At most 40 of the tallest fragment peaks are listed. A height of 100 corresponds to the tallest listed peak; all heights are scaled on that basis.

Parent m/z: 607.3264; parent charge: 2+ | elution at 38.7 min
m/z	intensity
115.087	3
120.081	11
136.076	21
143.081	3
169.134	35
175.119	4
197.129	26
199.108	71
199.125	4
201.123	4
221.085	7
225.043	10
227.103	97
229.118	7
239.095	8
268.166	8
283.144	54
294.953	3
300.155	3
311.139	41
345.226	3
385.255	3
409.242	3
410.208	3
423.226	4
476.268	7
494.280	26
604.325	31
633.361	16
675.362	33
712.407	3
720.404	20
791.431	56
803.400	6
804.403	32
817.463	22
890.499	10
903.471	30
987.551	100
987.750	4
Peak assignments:
* 633.361 = y5
* 791.431 = y7 +AS
* 890.499 = y8 +V
* 987.551 = y9 +P
* 494.280 = y9^2+
* 227.103 = b2 +PE
* 423.226 = b4 +PV
* 199.108 = a2
* 169.134 = internal-PV-CO
* 197.129 = internal-PV
* 268.166 = internal-PVA
* 120.081 = imm F
Possible identities:
1. PEPVASPFLEK	almost certain
Modified residues: none | Calculated monoisotopic mass: 1212.6390 Da | Matched intensity: 55% | Bonds covered: 4 of 10 | Organism: Homo sapiens | Measured neutral mass: 1212.638 Da | Residues the ladder does not order: P1-E2, A5-S6, P7-K11

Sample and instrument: Material from Homo sapiens was analysed. The peptides result from digestion with trypsin. These are HCD spectra.